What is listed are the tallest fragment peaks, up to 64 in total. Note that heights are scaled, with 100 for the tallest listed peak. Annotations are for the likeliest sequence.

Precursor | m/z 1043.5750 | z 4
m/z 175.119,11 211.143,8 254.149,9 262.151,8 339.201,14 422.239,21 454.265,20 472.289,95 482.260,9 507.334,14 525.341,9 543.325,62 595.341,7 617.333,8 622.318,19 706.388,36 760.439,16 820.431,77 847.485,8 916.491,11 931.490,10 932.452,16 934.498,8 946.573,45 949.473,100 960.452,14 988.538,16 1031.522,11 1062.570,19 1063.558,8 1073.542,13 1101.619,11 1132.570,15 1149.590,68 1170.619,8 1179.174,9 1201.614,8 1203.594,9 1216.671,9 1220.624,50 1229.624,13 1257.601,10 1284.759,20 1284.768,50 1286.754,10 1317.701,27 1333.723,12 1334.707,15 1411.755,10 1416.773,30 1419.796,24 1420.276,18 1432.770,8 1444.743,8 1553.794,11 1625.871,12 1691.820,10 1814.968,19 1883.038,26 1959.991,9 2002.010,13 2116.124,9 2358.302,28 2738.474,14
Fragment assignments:
175.119	y1+
211.143	b2-NH3+
254.149	int GVP
262.151	y2+
339.201	int PLQ
422.239	int PPAGV
454.265	int KLPN[Deamidated]
472.289	y4+
482.260	int PN[Deamidated]GLV
507.334	b5-H2O+
525.341	b5+
543.325	y5+
595.341	int PN[Deamidated]GLVI
706.388	y6+
820.431	y7+
932.452	y8-NH3+
946.573	b10+
949.473	y8+
1132.570	y10-NH3+
1149.590	y10+
1203.594	y11-NH3+
1220.624	y11+
1284.768	b13+
1333.723	y12+
1334.707	y12+ iso1
1419.796	b27++
1420.276	b27++ iso1
1432.770	y13+
1814.968	y17+
2116.124	b20+
First choice: VKTPVPPAGVPLQPEDLEFTKLPN[Deamidated]GLVIASLENYAPLSR
How sure: 85%
Close rivals: other [15%]
Theoretical neutral mass: 4170.2616 Da; Error: +2.2 ppm; Cleavages seen: 16 of 38; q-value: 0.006; From protein: Cytochrome b-c1 complex subunit 2, mitochondrial (LOC100750822, G3IGA2); Position in protein: 22-60; Organism: Cricetulus griseus; Residues whose order the peaks leave open: V1-V5, P6-V10, P11-Q13, P14-T20, K21-L22, P23-L26, S30-L31, P36-L37

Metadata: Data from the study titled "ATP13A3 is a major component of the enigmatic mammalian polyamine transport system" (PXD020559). The specimen is from Cricetulus griseus. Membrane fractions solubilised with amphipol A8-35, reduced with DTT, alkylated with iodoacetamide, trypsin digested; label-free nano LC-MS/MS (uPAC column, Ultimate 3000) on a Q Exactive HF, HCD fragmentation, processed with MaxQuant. Peptides were produced with trypsin as the protease. Instrument = Q Exactive HF. These are deconvoluted peaks, so an ion of higher charge, the precursor included, can appear at its 1+ m/z.